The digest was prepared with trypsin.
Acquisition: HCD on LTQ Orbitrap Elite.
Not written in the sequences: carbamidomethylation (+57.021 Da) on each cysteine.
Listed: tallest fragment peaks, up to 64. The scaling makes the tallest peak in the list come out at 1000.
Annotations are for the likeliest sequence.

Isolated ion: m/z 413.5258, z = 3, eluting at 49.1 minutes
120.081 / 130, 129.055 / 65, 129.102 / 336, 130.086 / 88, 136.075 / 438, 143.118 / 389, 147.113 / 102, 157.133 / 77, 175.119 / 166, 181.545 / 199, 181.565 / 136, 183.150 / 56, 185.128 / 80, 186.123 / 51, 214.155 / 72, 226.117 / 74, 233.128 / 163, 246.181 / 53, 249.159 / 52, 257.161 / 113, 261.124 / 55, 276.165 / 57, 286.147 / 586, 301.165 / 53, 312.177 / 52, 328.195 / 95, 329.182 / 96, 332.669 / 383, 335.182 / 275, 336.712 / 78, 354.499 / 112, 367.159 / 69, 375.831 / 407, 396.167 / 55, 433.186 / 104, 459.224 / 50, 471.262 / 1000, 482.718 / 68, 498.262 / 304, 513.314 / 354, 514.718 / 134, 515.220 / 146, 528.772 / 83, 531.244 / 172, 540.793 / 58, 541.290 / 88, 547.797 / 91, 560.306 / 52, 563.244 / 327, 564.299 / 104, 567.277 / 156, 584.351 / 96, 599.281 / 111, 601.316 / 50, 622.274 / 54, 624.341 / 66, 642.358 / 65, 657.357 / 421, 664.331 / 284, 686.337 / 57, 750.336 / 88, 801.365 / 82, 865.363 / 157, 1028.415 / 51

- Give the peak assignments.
  y1 +R (175.119); y2 +H (312.177); y4 +YM[Oxidation] (622.274); y5 +Q (750.336); y6 +D (865.363); y6²⁺ (433.186); y7²⁺ +Y (514.718); y8²⁺ +P (563.244); y8³⁺ (375.831); y5-CH4SO (686.337); y5-NH3²⁺ (367.159); y6-CH4SO (801.365); y7-CH4SO²⁺ (482.718); y8-CH4SO²⁺ (531.244); b5-H2O (599.281); a2 (183.150); immonium Y (136.075); y7²⁺ M+1 (515.220)

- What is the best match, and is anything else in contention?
  LPYDQYM[Oxidation]HR
Posterior probability: 99%